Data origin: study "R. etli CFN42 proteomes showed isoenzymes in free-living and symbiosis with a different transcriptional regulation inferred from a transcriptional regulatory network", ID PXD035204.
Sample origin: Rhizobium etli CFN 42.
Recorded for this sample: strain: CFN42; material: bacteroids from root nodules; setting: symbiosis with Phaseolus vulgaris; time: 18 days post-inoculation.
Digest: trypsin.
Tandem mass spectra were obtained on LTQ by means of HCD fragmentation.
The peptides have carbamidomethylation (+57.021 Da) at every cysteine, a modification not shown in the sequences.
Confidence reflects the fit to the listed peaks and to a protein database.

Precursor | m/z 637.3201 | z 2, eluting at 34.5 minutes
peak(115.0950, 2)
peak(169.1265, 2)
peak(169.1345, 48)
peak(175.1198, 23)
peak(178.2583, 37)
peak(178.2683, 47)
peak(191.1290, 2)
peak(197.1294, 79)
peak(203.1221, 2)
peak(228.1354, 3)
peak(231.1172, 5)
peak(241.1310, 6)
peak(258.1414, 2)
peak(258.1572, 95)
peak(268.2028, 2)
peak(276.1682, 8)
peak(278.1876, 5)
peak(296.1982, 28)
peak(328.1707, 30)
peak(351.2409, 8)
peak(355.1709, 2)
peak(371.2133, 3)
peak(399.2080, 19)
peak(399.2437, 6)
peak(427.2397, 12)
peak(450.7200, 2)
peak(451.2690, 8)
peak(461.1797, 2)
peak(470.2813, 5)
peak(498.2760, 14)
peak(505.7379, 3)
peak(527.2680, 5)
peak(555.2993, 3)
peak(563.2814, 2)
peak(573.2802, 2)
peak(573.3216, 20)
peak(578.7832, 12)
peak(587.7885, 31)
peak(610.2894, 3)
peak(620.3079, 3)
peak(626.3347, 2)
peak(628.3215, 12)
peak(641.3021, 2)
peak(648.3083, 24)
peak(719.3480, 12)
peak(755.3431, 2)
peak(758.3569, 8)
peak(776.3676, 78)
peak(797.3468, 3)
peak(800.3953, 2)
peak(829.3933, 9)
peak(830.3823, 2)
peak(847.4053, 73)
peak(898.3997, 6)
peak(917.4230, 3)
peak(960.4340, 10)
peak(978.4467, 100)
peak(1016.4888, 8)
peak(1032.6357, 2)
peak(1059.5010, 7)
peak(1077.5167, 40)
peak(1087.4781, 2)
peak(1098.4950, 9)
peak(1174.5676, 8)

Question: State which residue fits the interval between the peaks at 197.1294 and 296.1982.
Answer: The match is valine (V): gap 99.0688, residue mass 99.0684.

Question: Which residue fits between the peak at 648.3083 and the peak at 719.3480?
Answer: With a residue mass of 71.0371, alanine (A) matches the gap of 71.0397.

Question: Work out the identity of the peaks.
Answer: 175.1198 = y1, 276.1682 = y2, 648.3083 = y6, 719.3480 = y7, 776.3676 = y8, 847.4053 = y9, 978.4467 = y10, 1077.5167 = y11, 1174.5676 = y12, 587.7885 = y12 2+, 197.1294 = b2, 296.1982 = b3, 427.2397 = b4, 498.2760 = b5, 555.2993 = b6, 626.3347 = b7, 258.1572 = y2-H2O, 573.2802 = y5-H2O, 758.3569 = y8-H2O, 829.3933 = y9-H2O, 830.3823 = y9-NH3, 960.4340 = y10-H2O, 1059.5010 = y11-H2O, 578.7832 = y12-H2O 2+, 278.1876 = b3-H2O, 169.1345 = a2, 268.2028 = a3, 399.2437 = a4, 470.2813 = a5, 628.3215 = prec-H2O 2+, 203.1221 = int(VM-CO), 231.1172 = int(VM), 328.1707 = int(PVM), 399.2080 = int(PVMA), 527.2680 = int(PVMAGA)

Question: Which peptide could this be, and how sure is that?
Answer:
* VPVMAGAGSNNTR | 0.99

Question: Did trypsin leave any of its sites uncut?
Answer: It has none.